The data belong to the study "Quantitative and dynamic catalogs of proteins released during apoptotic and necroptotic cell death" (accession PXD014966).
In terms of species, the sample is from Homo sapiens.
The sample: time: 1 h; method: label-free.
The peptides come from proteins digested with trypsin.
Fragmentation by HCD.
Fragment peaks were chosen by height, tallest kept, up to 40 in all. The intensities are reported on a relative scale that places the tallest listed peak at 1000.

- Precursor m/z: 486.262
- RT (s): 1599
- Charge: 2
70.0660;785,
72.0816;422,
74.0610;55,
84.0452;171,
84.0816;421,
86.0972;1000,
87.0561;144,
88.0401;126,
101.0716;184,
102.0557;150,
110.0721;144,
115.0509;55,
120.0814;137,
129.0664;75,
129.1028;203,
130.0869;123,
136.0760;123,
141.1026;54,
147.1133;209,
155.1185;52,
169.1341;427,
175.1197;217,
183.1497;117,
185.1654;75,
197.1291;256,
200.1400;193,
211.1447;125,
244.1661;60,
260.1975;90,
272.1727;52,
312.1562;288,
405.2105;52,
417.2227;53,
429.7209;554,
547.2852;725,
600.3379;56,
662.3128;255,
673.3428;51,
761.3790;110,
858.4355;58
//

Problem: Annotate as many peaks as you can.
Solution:
86.0972 L/I immonium
70.0660 P immonium
547.2852 y5
429.7209 y8++
169.1341 internal PV-CO
72.0816 V immonium
312.1562 internal PVD
197.1291 internal PV
662.3128 y6
175.1197 y1
88.0401 D immonium
211.1447 b2
183.1497 a2
761.3790 y7
858.4355 y8
74.0610 T immonium

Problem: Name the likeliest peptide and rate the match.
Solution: IPVDPSTSR 99%

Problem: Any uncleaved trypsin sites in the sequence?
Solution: No missed sites.

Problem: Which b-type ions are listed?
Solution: b2.